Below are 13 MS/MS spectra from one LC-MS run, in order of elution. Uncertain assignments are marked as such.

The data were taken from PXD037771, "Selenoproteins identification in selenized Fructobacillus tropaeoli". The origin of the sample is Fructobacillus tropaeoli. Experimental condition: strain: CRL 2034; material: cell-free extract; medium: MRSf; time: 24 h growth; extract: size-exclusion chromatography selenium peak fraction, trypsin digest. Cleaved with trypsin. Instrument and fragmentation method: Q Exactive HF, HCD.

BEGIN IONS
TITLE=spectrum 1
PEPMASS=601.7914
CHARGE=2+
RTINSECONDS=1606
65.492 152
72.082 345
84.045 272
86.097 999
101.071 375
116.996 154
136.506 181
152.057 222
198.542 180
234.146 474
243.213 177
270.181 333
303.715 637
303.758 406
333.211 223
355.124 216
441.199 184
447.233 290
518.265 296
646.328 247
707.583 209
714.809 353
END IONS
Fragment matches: 447.233 (y4), 518.265 (y5 +A), 646.328 (y6 +Q), 355.124 (b3-H2O), 101.071 (a1), 84.045 (Imm-E-H2O), 86.097 (Imm-L/I)
Leading candidate: QEDLAQATGNR
Assignment confidence: high, 90%
Other candidates: n/a
Mods: none | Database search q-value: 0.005

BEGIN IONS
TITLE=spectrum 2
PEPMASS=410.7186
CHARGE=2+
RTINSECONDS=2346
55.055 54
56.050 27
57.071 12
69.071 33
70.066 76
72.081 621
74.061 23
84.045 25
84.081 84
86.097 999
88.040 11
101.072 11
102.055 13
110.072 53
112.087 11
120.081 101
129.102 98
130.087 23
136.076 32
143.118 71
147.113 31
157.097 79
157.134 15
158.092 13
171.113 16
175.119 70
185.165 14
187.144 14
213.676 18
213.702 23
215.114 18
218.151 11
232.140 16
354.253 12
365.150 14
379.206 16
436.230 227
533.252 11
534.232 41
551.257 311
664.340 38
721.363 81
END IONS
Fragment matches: 175.119 (y1 +R), 436.230 (y3 +FN), 158.092 (y1-NH3), 157.134 (a2), 84.045 (Imm-E-H2O), 86.097 (Imm-L/I), 102.055 (Imm-E), 112.087 (Imm-R-NH3), 120.081 (Imm-F)
Leading candidate: AIEAFNR
Assignment confidence: low, 55%
Other candidates: other (low, 45%)

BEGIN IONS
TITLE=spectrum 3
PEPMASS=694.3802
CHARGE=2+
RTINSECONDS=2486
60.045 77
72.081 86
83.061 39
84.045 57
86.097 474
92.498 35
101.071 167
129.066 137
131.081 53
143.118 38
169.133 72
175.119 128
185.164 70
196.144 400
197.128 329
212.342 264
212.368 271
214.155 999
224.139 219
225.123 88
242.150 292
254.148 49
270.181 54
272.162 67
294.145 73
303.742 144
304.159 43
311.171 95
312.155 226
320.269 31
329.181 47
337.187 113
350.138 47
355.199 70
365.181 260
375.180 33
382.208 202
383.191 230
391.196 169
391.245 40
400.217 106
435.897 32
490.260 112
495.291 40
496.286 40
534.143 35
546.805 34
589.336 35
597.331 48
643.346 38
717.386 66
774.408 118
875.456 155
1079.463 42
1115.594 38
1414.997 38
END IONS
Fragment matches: 175.119 (y1 +R), 304.159 (y2 +E), 391.196 (y3 +S), 490.260 (y4 +V), 589.336 (y5 +V), 717.386 (y6 +Q), 774.408 (y7 +G), 875.456 (y8 +T), 242.150 (b2 +QI), 329.181 (b3 +S), 400.217 (b4 +A), 224.139 (b2-H2O), 225.123 (b2-NH3), 311.171 (b3-H2O), 312.155 (b3-NH3), 382.208 (b4-H2O), 383.191 (b4-NH3), 495.291 (b5-H2O), 101.071 (a1), 214.155 (a2), 254.148 (int(ISA-H2O)), 272.162 (int(ISA)), 60.045 (Imm-S), 72.081 (Imm-V), 84.045 (Imm-E-H2O), 86.097 (Imm-L/I)
Leading candidate: QISALTGQVVSER
Assignment confidence: very high, 99%
Other candidates: n/a
Mods: none | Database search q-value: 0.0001

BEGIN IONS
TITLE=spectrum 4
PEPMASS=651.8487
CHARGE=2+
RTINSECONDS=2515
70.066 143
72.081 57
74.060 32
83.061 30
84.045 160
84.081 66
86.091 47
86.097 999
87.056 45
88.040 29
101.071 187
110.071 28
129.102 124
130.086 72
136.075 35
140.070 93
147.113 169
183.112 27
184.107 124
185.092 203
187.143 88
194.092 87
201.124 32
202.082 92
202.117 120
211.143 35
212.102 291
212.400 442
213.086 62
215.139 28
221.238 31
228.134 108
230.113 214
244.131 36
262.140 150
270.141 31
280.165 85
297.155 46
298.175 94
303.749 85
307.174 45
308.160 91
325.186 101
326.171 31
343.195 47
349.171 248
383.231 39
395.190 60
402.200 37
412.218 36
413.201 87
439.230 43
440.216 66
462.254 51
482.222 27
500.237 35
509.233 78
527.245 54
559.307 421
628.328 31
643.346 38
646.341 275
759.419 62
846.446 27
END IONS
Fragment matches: 147.113 (y1 +K), 262.140 (y2 +D), 349.171 (y3 +S), 462.254 (y4 +L), 559.307 (y5 +P), 646.341 (y6 +S), 759.419 (y7 +L), 846.446 (y8 +S), 230.113 (b2 +QT), 343.195 (b3 +I), 129.102 (y1-H2O), 130.086 (y1-NH3), 244.131 (y2-H2O), 628.328 (y6-H2O), 212.102 (b2-H2O), 213.086 (b2-NH3), 325.186 (b3-H2O), 326.171 (b3-NH3), 439.230 (b4-H2O), 440.216 (b4-NH3), 527.245 (b5-NH3), 101.071 (a1), 202.117 (a2), 183.112 (int(SL-H2O)), 185.092 (int(SP)), 187.143 (int(TI-CO)), 201.124 (int(SL)), 202.082 (int(NS)), 211.143 (int(PL)), 215.139 (int(TI)), 228.134 (int(IN)), 280.165 (int(LSP-H2O)), 298.175 (int(LSP)), 402.200 (int(NSLS)), 413.201 (int(PLSD)), 70.066 (Imm-P), 74.060 (Imm-T), 84.045 (Imm-Q-NH3), 84.081 (Imm-K-NH3), 86.097 (Imm-L/I), 87.056 (Imm-N), 88.040 (Imm-D)
Leading candidate: QTINSLSPLSDK
Assignment confidence: very high, 99%
Other candidates: n/a
Mods: none | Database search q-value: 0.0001

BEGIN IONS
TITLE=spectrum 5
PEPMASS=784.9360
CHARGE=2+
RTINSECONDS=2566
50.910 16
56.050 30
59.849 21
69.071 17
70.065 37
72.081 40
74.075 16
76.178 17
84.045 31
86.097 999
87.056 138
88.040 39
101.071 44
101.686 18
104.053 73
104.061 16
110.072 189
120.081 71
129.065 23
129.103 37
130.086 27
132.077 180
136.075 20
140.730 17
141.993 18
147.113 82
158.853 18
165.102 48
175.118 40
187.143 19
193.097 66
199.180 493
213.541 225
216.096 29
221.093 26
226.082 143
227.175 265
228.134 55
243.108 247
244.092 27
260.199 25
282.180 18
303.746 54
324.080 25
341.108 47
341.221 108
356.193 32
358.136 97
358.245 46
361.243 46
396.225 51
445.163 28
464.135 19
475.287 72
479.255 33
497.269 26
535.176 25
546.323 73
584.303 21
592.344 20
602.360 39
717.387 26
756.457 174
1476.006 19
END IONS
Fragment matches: 147.113 (y1 +K), 260.199 (y2 +I), 361.243 (y3 +T), 475.287 (y4 +N), 546.323 (y5 +A), 756.457 (y7 +PL), 227.175 (b2 +II), 341.221 (b3 +N), 584.303 (b5 +QD), 129.103 (y1-H2O), 130.086 (y1-NH3), 199.180 (a2), 216.096 (int(NT)), 228.134 (int(IN)), 243.108 (int(NQ)), 244.092 (int(QD)), 282.180 (int(APL)), 356.193 (int(INQ)), 358.136 (int(NQD)), 396.225 (int(PLAN)), 497.269 (int(PLANT)), 70.065 (Imm-P), 84.045 (Imm-Q-NH3), 86.097 (Imm-L/I), 87.056 (Imm-N), 88.040 (Imm-D), 101.071 (Imm-Q)
Leading candidate: IINQDGTAPLANTIK
Assignment confidence: very high, 99%
Other candidates: n/a
Mods: none | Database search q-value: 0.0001

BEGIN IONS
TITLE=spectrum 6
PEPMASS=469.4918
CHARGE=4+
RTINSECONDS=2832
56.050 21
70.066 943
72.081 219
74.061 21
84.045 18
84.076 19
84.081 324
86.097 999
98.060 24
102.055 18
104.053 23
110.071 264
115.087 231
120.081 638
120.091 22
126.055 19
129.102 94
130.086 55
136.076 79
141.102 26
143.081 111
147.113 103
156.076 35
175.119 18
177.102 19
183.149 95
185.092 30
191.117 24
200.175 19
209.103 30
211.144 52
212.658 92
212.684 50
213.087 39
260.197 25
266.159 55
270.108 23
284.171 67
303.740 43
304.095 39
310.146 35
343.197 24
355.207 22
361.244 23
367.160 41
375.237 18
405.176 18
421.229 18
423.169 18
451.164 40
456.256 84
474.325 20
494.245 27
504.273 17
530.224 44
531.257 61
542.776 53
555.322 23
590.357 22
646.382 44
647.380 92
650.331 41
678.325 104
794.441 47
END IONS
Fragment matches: 147.113 (y1 +K), 74.061 (y1^2), 284.171 (y2 +H), 355.207 (y3 +A), 456.256 (y4 +T), 555.322 (y5 +V), 494.245 (y9^2), 542.776 (y10^2 +P), 343.197 (b3 +KVD), 531.257 (b5 +MG), 678.325 (b6 +F), 129.102 (y1-H2O), 130.086 (y1-NH3), 266.159 (y2-H2O), 211.144 (b2-NH3), 200.175 (a2), 650.331 (a6), 185.092 (int(PD-CO)), 209.103 (int(AH)), 213.087 (int(PD)), 270.108 (int(PDG)), 304.095 (int(DMG)), 367.160 (int(PPDG)), 451.164 (int(DMGF)), 530.224 (int(PPDGY)), 70.066 (Imm-P), 72.081 (Imm-V), 84.081 (Imm-K-NH3), 86.097 (Imm-L/I), 104.053 (Imm-M), 110.071 (Imm-H), 120.081 (Imm-F), 136.076 (Imm-Y)
Leading candidate: KVDMGFLPPDGYVTAHK
Assignment confidence: very high, 99%
Other candidates: n/a
Mods: none | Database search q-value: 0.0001

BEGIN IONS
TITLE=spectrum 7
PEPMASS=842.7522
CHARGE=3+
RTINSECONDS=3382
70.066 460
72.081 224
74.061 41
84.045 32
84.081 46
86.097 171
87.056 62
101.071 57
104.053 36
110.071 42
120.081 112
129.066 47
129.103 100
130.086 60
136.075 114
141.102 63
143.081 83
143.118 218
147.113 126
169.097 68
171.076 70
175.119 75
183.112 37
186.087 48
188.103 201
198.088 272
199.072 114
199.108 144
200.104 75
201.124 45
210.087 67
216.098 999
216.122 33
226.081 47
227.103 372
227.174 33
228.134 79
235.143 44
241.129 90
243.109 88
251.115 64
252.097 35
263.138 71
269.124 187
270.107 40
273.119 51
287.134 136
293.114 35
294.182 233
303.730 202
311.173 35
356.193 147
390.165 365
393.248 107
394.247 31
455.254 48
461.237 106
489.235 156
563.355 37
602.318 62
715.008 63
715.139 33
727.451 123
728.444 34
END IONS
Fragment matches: 147.113 (y1 +K), 74.061 (y1^2), 294.182 (y2 +F), 393.248 (y3 +V), 563.355 (y5 +AV), 602.318 (y12^2), 216.098 (b2 +NT), 287.134 (b3 +A), 129.103 (y1-H2O), 130.086 (y1-NH3), 198.088 (b2-H2O), 199.072 (b2-NH3), 269.124 (b3-H2O), 270.107 (b3-NH3), 87.056 (a1), 188.103 (a2), 141.102 (int(AP-CO)), 143.081 (int(AA)), 169.097 (int(AP)), 183.112 (int(LS-H2O)), 186.087 (int(AN)), 199.108 (int(PE-CO)), 201.124 (int(LS)), 227.103 (int(PE)), 235.143 (int(YV-CO)), 263.138 (int(YV)), 273.119 (int(SAN)), 293.114 (int(EY)), 356.193 (int(NAAV)), 390.165 (int(PEY)), 489.235 (int(PEYV)), 70.066 (Imm-P), 72.081 (Imm-V), 84.045 (Imm-E-H2O), 84.081 (Imm-K-NH3), 86.097 (Imm-L/I), 110.071 (Imm-H), 120.081 (Imm-F), 136.075 (Imm-Y)
Leading candidate: NTAPEYVLSANYGFGGHNAAVVFK
Assignment confidence: high, 90%
Other candidates: n/a
Mods: none | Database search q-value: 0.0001

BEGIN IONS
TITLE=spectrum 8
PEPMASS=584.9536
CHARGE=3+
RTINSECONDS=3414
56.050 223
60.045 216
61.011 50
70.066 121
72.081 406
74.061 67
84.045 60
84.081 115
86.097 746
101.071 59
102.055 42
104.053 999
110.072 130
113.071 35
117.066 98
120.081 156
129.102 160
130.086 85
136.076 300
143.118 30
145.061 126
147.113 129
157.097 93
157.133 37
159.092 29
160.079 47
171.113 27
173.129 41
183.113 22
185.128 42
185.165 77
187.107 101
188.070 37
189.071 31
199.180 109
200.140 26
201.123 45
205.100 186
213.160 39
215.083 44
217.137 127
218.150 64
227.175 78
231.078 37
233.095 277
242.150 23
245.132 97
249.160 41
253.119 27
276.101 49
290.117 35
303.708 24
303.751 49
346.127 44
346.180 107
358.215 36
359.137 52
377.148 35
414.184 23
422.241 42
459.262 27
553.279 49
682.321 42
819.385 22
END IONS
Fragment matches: 147.113 (y1 +K), 74.061 (y1^2), 218.150 (y2 +A), 183.113 (y3^2 +F), 422.241 (y4 +G), 553.279 (y5 +M), 682.321 (y6 +E), 819.385 (y7 +H), 145.061 (b2 +SG), 276.101 (b3 +M), 377.148 (b4 +T), 129.102 (y1-H2O), 130.086 (y1-NH3), 200.140 (y2-H2O), 201.123 (y2-NH3), 359.137 (b4-H2O), 60.045 (a1), 117.066 (a2), 185.165 (int(IV-CO)), 189.071 (int(GM)), 199.180 (int(II-CO)), 205.100 (int(MT-CO)), 213.160 (int(IV)), 215.083 (int(MT-H2O)), 217.137 (int(MI-CO)), 227.175 (int(II)), 233.095 (int(MT)), 245.132 (int(MI)), 290.117 (int(GMT)), 346.180 (int(TMI)), 358.215 (int(MII)), 459.262 (int(TMII)), 72.081 (Imm-V), 84.045 (Imm-E-H2O), 84.081 (Imm-K-NH3), 86.097 (Imm-L/I), 102.055 (Imm-E), 104.053 (Imm-M), 110.072 (Imm-H), 120.081 (Imm-F)
Leading candidate: SGMTMIIVTHEMGFAK
Assignment confidence: very high, 99%
Other candidates: n/a
Mods: none | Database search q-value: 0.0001

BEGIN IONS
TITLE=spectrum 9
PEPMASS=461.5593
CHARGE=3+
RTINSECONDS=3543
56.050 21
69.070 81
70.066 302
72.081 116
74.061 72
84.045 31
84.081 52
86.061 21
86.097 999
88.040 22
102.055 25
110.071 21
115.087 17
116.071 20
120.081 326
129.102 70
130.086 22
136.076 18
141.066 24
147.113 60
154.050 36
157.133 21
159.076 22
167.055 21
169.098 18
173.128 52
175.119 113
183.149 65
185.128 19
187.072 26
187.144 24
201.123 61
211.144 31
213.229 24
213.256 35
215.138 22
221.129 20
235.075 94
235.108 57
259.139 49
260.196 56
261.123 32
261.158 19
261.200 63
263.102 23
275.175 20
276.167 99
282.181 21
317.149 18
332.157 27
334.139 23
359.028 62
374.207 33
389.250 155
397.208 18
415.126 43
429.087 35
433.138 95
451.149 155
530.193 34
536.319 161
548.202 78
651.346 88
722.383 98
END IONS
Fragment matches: 175.119 (y1 +R), 276.167 (y2 +T), 389.250 (y3 +L), 536.319 (y4 +F), 651.346 (y5 +D), 722.383 (y6 +A), 235.075 (b2 +SM[Oxidation]), 451.149 (b4 +TD), 548.202 (b5 +P), 259.139 (y2-NH3), 433.138 (b4-H2O), 530.193 (b5-H2O), 157.133 (int(IA-CO)), 159.076 (int(AD-CO)), 183.149 (int(PI-CO)), 185.128 (int(IA)), 187.072 (int(AD)), 187.144 (int(LT-CO)), 211.144 (int(PI)), 215.138 (int(LT)), 235.108 (int(DF-CO)), 261.158 (int(FL)), 263.102 (int(DF)), 282.181 (int(PIA)), 334.139 (int(ADF)), 397.208 (int(DPIA)), 70.066 (Imm-P), 74.061 (Imm-T), 86.097 (Imm-L/I), 88.040 (Imm-D), 120.081 (Imm-F)
Leading candidate: SM[Oxidation]TDPIADFLTR
Assignment confidence: very high, 99%
Other candidates: n/a
Mods: oxidation on M2 | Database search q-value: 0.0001

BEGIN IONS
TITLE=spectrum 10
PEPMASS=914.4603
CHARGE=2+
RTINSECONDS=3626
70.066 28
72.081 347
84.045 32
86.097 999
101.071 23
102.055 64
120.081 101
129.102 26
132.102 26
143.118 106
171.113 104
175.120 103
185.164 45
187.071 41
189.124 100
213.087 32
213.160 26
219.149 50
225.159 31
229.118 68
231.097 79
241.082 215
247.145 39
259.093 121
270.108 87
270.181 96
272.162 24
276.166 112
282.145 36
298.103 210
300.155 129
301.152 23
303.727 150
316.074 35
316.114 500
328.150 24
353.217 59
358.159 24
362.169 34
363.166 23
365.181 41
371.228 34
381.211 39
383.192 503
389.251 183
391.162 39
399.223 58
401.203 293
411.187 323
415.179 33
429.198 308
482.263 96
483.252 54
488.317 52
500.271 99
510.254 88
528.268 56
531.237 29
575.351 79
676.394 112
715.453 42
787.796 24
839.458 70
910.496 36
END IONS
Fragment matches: 175.120 (y1 +R), 276.166 (y2 +T), 389.251 (y3 +L), 488.317 (y4 +V), 575.351 (y5 +S), 676.394 (y6 +T), 839.458 (y7 +Y), 910.496 (y8 +A), 259.093 (b2 +EE), 316.114 (b3 +G), 429.198 (b4 +L), 528.268 (b5 +V), 241.082 (b2-H2O), 298.103 (b3-H2O), 411.187 (b4-H2O), 510.254 (b5-H2O), 102.055 (a1), 231.097 (a2), 401.203 (a4), 500.271 (a5), 143.118 (int(GL-CO)), 171.113 (int(GL)), 185.164 (int(LV-CO)), 187.071 (int(EG)), 213.160 (int(LV)), 219.149 (int(VF-CO)), 247.145 (int(VF)), 270.181 (int(GLV)), 282.145 (int(EGL-H2O)), 300.155 (int(EGL)), 362.169 (int(VFD)), 363.166 (int(QAY)), 391.162 (int(FDQ)), 399.223 (int(EGLV)), 72.081 (Imm-V), 84.045 (Imm-E-H2O), 86.097 (Imm-L/I), 101.071 (Imm-Q), 120.081 (Imm-F)
Leading candidate: EEGLVFDQAYTSVLTR
Assignment confidence: very high, 99%
Other candidates: n/a
Mods: none | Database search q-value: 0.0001

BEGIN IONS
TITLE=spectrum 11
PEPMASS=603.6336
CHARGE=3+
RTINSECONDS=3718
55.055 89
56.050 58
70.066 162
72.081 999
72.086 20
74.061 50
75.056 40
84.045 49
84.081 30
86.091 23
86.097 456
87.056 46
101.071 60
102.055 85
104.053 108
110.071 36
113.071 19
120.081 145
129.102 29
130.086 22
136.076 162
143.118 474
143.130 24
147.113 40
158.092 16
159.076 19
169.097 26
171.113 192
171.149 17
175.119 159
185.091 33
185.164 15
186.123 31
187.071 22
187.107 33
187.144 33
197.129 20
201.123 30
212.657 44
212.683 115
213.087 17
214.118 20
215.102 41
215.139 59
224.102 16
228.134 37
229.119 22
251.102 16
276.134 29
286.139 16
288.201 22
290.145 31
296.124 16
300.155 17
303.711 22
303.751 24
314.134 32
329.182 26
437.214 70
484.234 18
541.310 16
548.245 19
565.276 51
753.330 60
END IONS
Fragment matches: 175.119 (y1 +R), 290.145 (y2 +D), 437.214 (y3 +F), 565.276 (y4 +Q), 753.330 (y6 +GM), 171.113 (b2 +GI), 300.155 (b3 +E), 158.092 (y1-NH3), 548.245 (y4-NH3), 484.234 (b5-H2O), 143.118 (a2), 159.076 (int(EG-CO)), 186.123 (int(NV-CO)), 187.071 (int(EG)), 187.144 (int(TL-CO)), 197.129 (int(TL-H2O)), 201.123 (int(VE-CO)), 214.118 (int(NV)), 215.139 (int(TL)), 228.134 (int(LN)), 229.119 (int(VE)), 276.134 (int(QF)), 286.139 (int(VEG)), 329.182 (int(TLN)), 72.081 (Imm-V), 74.061 (Imm-T), 84.045 (Imm-E-H2O), 86.097 (Imm-L/I), 87.056 (Imm-N), 101.071 (Imm-Q), 102.055 (Imm-E), 104.053 (Imm-M), 120.081 (Imm-F)
Leading candidate: GIETTLNVVEGMQFDR
Assignment confidence: high, 90%
Other candidates: n/a
Mods: none | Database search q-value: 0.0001

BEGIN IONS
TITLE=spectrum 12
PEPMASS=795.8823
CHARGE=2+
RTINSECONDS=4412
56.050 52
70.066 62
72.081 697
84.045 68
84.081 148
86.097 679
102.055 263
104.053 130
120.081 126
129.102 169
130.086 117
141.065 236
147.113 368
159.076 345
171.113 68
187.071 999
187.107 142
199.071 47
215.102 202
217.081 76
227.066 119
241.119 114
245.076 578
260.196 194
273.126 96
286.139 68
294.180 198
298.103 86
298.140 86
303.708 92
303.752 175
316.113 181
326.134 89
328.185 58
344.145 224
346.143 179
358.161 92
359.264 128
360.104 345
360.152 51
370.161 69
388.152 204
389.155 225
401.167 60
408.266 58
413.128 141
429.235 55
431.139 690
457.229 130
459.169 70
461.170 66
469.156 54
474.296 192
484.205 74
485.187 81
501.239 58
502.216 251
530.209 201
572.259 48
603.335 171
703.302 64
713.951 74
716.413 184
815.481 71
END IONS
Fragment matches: 147.113 (y1 +K), 260.196 (y2 +I), 359.264 (y3 +V), 474.296 (y4 +D), 603.335 (y5 +E), 716.413 (y6 +L), 815.481 (y7 +V), 187.071 (b2 +AD), 316.113 (b3 +E), 431.139 (b4 +D), 530.209 (b5 +V), 129.102 (y1-H2O), 130.086 (y1-NH3), 298.103 (b3-H2O), 413.128 (b4-H2O), 159.076 (a2), 502.216 (a5), 187.107 (int(DV-CO)), 215.102 (int(DV)), 217.081 (int(DE-CO)), 227.066 (int(DE-H2O)), 245.076 (int(DE)), 326.134 (int(EDV-H2O)), 328.185 (int(DVL)), 344.145 (int(EDV)), 346.143 (int(DVM)), 358.161 (int(LED)), 360.104 (int(DED)), 457.229 (int(DVLE)), 459.169 (int(DEDV)), 461.170 (int(DVMD)), 72.081 (Imm-V), 84.045 (Imm-E-H2O), 84.081 (Imm-K-NH3), 86.097 (Imm-L/I), 102.055 (Imm-E), 104.053 (Imm-M)
Leading candidate: ADEDVMDVLEDVIK
Assignment confidence: very high, 99%
Other candidates: n/a
Mods: none | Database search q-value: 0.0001

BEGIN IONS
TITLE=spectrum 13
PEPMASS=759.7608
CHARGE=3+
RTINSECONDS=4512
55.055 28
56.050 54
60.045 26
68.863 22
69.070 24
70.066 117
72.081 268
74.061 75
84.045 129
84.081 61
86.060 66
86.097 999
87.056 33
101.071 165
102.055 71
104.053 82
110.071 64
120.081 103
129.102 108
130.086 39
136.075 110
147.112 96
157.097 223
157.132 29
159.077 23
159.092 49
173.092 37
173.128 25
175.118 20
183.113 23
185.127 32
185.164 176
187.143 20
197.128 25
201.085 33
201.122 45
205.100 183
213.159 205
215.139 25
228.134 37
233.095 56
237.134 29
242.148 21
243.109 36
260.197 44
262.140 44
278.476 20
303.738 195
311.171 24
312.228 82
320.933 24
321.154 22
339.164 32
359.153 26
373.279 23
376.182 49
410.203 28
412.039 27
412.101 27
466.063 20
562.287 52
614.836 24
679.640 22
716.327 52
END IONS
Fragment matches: 147.112 (y1 +K), 74.061 (y1^2), 260.197 (y2 +L), 373.279 (y3 +L), 187.143 (y3^2), 233.095 (b2 +TM), 129.102 (y1-H2O), 130.086 (y1-NH3), 205.100 (a2), 72.081 (Imm-V), 84.045 (Imm-E-H2O), 84.081 (Imm-K-NH3), 86.097 (Imm-L/I), 87.056 (Imm-N), 101.071 (Imm-Q), 102.055 (Imm-E), 104.053 (Imm-M), 110.071 (Imm-H)
Leading candidate: TMQNIAIVHVDVENNLLLLK
Assignment confidence: low, 60%
Other candidates: other (low, 40%)